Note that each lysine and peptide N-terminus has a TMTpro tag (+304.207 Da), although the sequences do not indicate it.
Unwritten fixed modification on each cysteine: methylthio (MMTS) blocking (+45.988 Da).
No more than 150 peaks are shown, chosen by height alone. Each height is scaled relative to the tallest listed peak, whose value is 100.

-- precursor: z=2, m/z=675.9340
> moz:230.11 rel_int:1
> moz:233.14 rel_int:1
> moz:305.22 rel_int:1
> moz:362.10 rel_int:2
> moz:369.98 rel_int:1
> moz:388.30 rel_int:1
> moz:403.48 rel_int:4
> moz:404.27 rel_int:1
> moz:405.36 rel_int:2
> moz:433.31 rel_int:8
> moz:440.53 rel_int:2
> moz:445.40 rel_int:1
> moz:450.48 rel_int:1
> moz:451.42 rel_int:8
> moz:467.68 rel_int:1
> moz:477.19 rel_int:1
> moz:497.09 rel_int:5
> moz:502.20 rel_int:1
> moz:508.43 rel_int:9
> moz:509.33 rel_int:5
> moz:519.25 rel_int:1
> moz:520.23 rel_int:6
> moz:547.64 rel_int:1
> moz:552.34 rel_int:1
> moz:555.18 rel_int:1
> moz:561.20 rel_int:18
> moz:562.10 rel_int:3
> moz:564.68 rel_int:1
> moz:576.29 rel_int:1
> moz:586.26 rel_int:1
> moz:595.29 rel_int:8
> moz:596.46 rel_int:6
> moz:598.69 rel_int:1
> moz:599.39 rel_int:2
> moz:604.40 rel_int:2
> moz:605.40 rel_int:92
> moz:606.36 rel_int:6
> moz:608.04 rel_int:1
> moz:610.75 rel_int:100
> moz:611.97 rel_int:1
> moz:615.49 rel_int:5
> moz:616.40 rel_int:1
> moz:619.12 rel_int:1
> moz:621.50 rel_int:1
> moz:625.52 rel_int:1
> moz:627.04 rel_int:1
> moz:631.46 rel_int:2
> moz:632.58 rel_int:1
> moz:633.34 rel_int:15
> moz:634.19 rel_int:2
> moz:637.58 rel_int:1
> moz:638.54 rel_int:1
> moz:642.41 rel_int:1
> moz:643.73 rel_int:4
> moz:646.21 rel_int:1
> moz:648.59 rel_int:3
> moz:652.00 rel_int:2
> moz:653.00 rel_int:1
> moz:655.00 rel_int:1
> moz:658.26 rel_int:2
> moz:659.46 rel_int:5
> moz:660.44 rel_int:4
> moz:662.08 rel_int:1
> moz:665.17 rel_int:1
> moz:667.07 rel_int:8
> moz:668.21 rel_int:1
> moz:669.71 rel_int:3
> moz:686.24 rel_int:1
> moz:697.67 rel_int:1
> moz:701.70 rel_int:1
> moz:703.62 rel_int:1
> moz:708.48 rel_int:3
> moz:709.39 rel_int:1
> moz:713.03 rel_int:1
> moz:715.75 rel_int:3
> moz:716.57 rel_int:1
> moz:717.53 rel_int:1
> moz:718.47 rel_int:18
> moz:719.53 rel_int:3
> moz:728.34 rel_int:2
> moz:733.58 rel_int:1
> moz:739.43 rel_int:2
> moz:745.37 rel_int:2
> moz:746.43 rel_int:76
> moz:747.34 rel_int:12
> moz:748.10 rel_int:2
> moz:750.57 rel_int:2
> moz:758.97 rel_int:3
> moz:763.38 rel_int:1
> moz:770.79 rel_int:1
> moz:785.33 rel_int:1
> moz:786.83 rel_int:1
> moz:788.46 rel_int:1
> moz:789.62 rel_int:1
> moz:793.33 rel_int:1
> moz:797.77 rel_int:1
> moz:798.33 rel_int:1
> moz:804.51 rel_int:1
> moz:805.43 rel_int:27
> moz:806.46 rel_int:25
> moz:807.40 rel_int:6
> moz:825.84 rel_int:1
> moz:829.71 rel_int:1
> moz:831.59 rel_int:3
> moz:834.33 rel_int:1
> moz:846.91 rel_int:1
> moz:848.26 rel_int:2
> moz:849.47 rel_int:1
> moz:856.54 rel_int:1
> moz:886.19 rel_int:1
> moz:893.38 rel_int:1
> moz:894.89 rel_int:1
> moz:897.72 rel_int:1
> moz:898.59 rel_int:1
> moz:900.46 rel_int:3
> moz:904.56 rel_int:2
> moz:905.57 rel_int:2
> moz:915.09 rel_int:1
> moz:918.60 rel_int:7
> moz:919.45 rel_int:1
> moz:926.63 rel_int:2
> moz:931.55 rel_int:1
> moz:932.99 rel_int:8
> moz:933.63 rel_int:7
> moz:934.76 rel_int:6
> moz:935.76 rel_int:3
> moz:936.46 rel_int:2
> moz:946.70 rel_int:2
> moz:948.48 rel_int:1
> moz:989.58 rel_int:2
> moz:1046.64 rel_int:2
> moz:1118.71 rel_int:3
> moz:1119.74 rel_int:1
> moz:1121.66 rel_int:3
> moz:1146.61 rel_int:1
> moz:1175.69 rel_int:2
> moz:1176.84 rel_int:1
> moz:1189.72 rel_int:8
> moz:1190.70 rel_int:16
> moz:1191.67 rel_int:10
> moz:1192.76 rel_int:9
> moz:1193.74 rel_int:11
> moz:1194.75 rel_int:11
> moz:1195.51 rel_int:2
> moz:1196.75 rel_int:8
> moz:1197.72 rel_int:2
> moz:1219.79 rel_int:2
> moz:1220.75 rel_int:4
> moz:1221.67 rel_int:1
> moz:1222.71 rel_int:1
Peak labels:
y3	605.40
b5	746.43
y4	718.47
b4	633.34
b5 iso1	747.34
y2	508.43
parent-H2O^2+	667.07
b2	433.31
y1	451.42
y6	918.60
y3 iso1	606.36
b3	520.23
b4-H2O	615.49
b7	900.46
y4 iso1	719.53
y5	831.59
b1	362.10
y7	989.58
b4 iso1	634.19
b4-H2O iso1	616.40
y6 iso1	919.45
Interpretation: GASLLPGK
Estimated probability: 99%
Alternatives: none
Modified residues: only the fixed ones | Error: +0.5 ppm | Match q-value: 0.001 | Precursor neutral mass: 1349.853 Da | Stretches of unproven order: none

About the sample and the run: Source organism: Homo sapiens. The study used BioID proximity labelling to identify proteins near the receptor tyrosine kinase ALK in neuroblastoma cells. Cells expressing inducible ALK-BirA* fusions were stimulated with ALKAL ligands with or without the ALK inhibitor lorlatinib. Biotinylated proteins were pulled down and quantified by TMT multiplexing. Conditions of this sample: strain: neuroblastoma cell line expressing inducible ALK-BirA*; material: cells; extract: streptavidin pull-down of biotinylated proteins. The protein sample was treated with trypsin for digestion. Peptides were fragmented with CID and the spectra were recorded on Orbitrap Fusion Lumos. Fragment m/z values are accurate only to about 0.5.